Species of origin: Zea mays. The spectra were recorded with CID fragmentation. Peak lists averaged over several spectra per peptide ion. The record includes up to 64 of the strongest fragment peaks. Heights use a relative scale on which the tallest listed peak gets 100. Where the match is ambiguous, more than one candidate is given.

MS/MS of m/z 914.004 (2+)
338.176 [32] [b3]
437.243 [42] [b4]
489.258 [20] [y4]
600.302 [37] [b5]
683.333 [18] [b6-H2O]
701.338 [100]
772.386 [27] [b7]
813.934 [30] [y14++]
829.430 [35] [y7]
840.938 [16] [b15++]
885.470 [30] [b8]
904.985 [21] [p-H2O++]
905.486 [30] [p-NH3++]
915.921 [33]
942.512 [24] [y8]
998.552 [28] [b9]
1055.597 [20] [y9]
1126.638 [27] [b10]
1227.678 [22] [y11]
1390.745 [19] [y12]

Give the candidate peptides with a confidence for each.
1) LSHVYTAILKPDNEVK (confidence 99%)

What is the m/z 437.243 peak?
Identity of m/z 437.243: b4 - the first 4 residues (LSHV), charge 1+.

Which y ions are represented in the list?
y4, y7, y8, y9, y11, y12 and y14.